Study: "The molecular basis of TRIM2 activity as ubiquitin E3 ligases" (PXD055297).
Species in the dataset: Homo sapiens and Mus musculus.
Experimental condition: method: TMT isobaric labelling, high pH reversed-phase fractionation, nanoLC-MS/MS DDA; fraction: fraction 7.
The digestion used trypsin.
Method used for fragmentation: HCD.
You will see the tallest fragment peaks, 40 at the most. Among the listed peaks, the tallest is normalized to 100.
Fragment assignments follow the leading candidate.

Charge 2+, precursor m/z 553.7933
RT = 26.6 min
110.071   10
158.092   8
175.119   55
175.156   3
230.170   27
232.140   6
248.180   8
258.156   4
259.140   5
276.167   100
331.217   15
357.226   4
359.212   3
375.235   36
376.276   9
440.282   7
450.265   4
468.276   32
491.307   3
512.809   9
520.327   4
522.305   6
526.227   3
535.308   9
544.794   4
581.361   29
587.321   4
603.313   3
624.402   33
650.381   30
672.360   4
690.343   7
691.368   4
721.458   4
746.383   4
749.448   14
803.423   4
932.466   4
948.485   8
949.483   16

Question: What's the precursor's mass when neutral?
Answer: The expression (m/z − 1.00728) × 2 evaluates to 1105.572 Da.

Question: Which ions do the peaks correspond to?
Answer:
175.119 y1 +R
276.167 y2 +T
375.235 y3 +V
526.227 y4 +C[Trioxidation]
331.217 b1 +[TMT6plex]-T
468.276 b2 +H
581.361 b3 +I
932.466 b6 +C[Trioxidation]VT
158.092 y1-17
258.156 y2-18
259.140 y2-17
357.226 y3-18
450.265 b2-18
440.282 a2
544.794 parent-18(2+)
110.071 imm. H
230.170 whole tag

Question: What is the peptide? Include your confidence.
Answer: [TMT6plex]-THIC[Trioxidation]VTR
Confidence in the match: 90%

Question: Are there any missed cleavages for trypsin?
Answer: Zero missed sites.

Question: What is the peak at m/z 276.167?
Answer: At m/z 276.167: y2, corresponding to the last 2 residues (TR), charge 1+.

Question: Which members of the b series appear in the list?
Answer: b1, b2, b3 and b6.